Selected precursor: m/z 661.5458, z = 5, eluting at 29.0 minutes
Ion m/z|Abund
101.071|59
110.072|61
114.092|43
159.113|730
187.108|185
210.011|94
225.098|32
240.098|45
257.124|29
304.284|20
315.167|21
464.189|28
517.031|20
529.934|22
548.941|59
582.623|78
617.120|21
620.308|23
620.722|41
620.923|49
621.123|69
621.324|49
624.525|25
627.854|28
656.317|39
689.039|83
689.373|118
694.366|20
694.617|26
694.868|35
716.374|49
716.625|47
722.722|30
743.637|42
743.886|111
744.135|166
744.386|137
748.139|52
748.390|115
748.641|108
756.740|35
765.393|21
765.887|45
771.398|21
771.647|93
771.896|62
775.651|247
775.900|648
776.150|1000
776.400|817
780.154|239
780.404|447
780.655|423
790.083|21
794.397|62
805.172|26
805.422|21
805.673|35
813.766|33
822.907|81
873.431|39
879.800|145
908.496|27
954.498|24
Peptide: SVQQSHPTATTTPARPYPELISRPSPPTMR 0.90
Formula: C143H231N43O45S; Calculated mass: 3302.6830 Da; Precursor error: +2.9 ppm; Intensity explained: 20%; Observed mass: 3302.693 Da; Order not fixed by the main ion series: S1-V2, S5-H6, P7-T8, P13-E19, L20-R30
Assigned peaks: 101.07 = imm(Q), 110.07 = imm(H), 159.11 = a2+, 187.11 = b2+, 315.17 = b3+, 620.31 = b12++, 627.85 = y11++, 689.04 = y18+++, 689.37 = y18+++ iso1, 722.72 = y19+++, 790.08 = y21+++, 813.77 = y22+++, 879.80 = y24+++, 954.50 = y26+++

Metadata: The sample analysed here came from Homo sapiens. The sample: strain: U2OS; material: cells; method: Q Exactive HF; fraction: F6. The protease used was trypsin. The peptide ions were fragmented by HCD.